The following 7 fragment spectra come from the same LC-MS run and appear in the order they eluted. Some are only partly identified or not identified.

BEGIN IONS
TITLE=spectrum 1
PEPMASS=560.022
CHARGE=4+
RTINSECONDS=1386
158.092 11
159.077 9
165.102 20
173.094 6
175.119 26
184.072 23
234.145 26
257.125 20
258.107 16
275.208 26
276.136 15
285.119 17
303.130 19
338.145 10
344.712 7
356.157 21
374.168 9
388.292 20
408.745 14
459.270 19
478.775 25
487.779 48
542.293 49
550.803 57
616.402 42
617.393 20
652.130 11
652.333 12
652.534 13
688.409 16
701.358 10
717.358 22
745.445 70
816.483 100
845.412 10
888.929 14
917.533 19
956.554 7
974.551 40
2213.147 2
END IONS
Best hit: FQNASASRNEGGNSEASLKNR (0.90)
Formula: C89H145N33O35
Source protein: MAX gene-associated protein (Mga, A2AWL7)
Fragment assignments: 175.119 (y1), 688.409 (y6), 344.712 (y6 2+), 845.412 (y16 2+), 888.929 (y17 2+), 276.136 (b2), 158.092 (y1-NH3)

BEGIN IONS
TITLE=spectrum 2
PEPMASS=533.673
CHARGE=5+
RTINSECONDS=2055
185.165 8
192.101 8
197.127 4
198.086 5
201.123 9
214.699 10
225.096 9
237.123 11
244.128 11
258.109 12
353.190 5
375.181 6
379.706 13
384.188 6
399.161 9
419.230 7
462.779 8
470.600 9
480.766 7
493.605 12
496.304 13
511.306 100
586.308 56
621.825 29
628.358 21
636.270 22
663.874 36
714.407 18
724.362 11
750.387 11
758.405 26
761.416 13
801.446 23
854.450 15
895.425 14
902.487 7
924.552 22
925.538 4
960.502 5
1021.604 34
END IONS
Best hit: SHSSPASLQLGTGAGAAGGPAQQHAHLR (0.90)
Formula: C111H178N40O37
Source protein: WW domain-containing transcription regulator protein 1 (Wwtr1, Q9EPK5)
Fragment assignments: 496.304 (y4), 761.416 (y6), 960.502 (y8), 480.766 (y8 2+), 353.190 (y9 3+), 586.308 (y11 2+), 621.825 (y12 2+), 225.096 (b2), 399.161 (b4), 384.188 (b8 2+), 895.425 (b9), 636.270 (b7-H2O), 375.181 (b8-H2O 2+)

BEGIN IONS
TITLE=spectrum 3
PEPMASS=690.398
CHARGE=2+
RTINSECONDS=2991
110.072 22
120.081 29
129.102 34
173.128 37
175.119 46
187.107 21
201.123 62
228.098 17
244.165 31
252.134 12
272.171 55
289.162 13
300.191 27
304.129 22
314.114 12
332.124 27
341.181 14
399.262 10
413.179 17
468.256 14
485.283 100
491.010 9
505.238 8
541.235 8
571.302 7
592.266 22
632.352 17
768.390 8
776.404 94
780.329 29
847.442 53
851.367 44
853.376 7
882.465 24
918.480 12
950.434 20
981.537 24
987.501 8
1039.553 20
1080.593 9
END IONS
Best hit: SVLVVTYSDLKR (0.90)
Formula: C62H106N16O19
Source protein: PAN2-PAN3 deadenylation complex subunit Pan3 (Pan3, Q640Q5)
Fragment assignments: 175.119 (y1), 882.465 (y7), 981.537 (y8), 1080.593 (y9), 187.107 (b2), 300.191 (b3), 399.262 (b4)

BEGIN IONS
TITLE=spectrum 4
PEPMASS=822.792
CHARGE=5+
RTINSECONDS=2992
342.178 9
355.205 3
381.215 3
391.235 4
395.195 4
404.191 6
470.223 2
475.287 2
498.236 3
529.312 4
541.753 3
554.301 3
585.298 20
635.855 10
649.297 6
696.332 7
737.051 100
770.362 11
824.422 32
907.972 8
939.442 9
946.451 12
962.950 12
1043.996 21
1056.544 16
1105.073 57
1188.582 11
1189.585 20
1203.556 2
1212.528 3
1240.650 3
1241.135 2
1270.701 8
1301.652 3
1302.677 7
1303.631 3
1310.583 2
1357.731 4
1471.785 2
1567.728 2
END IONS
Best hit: VSREWAEHSSQLEEQQVPVWHSAVDTNMTGHEHIR (0.90)
Formula: C176H265N55O58S
Source protein: Scaffold attachment factor B2 (Safb2, Q80YR5)
Fragment assignments: 554.301 (y4), 1310.583 (y11), 1567.728 (y14), 1043.996 (y18 2+), 696.332 (y18 3+), 498.236 (b8 2+), 541.753 (b9 2+), 649.297 (b11 2+), 770.362 (b13 2+), 962.950 (b16 2+), 1203.556 (b20 2+)

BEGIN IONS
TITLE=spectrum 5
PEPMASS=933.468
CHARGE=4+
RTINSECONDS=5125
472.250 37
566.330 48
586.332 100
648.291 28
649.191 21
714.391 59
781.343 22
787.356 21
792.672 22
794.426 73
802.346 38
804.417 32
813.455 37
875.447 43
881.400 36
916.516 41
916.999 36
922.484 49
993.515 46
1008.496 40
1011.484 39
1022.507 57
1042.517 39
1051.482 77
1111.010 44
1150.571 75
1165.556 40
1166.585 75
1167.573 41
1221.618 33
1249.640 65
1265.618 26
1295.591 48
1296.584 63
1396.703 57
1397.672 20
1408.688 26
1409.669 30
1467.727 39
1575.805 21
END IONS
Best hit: LQGELRPSFSPYLSPDSSTPYNTSLAGAPMPVTHL (0.60); or something else (0.40)
Fragment assignments: 566.330 (y5), 794.426 (y7), 922.484 (y9), 993.515 (y10), 1575.805 (b14)

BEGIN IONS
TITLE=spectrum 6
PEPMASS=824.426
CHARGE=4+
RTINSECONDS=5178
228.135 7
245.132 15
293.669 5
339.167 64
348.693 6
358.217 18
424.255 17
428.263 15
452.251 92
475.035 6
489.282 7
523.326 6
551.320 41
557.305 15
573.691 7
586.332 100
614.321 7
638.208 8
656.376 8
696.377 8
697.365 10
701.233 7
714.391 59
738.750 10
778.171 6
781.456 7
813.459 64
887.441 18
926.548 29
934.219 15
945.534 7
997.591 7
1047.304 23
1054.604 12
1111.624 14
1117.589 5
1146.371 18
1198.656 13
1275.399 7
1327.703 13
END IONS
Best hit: MLLLPSAAEGQGTAITHALTSASSVCQVEPVGR (0.60); or something else (0.40)
Fragment assignments: 428.263 (y4), 557.305 (y5), 656.376 (y6), 887.441 (y8), 245.132 (b2), 358.217 (b3)

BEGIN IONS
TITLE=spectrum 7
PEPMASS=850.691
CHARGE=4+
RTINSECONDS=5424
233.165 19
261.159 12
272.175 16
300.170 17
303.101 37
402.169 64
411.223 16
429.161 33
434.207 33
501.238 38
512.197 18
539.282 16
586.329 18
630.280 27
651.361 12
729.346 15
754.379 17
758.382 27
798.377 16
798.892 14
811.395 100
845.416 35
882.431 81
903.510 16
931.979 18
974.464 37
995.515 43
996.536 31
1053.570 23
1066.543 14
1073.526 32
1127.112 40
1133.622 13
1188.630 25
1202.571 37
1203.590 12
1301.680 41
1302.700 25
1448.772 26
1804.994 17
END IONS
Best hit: LFGTLLEREELFVGSLPSEDTALAGSQGATYK (0.90)
Formula: C152H239N37O51
Source protein: Nucleolar complex protein 4 homolog (Noc4l, Q8BHY2)
Fragment assignments: 411.223 (y3), 539.282 (y5), 754.379 (y7), 811.395 (y8), 882.431 (y9), 995.515 (y10), 1066.543 (y11), 798.377 (y16 2+), 261.159 (b2), 1188.630 (b10), 651.361 (b11 2+), 1448.772 (b12), 1804.994 (b16), 300.170 (b3-H2O), 233.165 (a2), 429.161 (internal PSED)

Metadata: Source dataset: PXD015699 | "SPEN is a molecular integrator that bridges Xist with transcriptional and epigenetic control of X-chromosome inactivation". The sample comes from Mus musculus. Recorded for this sample: material: nuclear extract; extract: GFP-trap immunoprecipitate. Enzyme used for proteolysis: trypsin. Fragmentation was carried out by HCD, with Q Exactive HF-X as the instrument.